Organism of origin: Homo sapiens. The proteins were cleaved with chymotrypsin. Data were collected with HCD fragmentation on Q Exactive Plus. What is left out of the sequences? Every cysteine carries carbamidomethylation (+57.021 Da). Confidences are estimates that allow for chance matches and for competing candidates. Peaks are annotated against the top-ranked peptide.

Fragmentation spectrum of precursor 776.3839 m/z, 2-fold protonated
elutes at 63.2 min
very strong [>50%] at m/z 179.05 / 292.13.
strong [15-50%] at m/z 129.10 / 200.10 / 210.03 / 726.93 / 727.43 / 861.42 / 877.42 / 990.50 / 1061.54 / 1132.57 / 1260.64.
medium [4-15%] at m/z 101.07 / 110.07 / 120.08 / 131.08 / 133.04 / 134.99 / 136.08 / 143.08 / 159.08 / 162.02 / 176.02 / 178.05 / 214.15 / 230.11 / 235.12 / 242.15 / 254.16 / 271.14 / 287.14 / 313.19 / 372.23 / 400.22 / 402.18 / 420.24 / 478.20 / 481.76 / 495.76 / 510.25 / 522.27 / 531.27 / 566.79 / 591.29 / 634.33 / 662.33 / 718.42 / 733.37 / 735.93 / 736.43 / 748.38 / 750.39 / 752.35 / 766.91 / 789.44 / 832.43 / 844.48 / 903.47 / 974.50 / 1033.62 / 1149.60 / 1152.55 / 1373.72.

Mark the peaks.
y(1) +C	179.05
y(2) +I	292.13
y(10)	1152.55
b(2) +SA	159.08
b(3) +A	230.11
b(4) +G	287.14
b(5) +L	400.22
b(7) +PH	634.33
b(8) +N	748.38
b(9) +E	877.42
b(10) +I	990.50
b(10)++	495.76
b(11) +A	1061.54
b(11)++	531.27
b(12) +A	1132.57
b(12)++	566.79
b(13) +Q	1260.64
b(14) +I	1373.72
y(3)-H2O	402.18
b(11)-H2O++	522.27
a(2)	131.08
a(5)	372.23
AA internal	143.08
AQ internal	200.10
QI-CO internal	214.15
PH internal	235.12
QI internal	242.15
AAQ internal	271.14
AQI internal	313.19
PHNE internal	478.20
PHNEI internal	591.29
PHNEIA internal	662.33
imm(Q)	101.07
imm(H)	110.07
imm(C(cam))	133.04

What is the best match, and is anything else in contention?
- SAAGLPHNEIAAQIC - 99%

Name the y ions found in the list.
y1, y2 and y10.

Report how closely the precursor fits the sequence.
The expected m/z is 776.3828, making the error +1.4 ppm.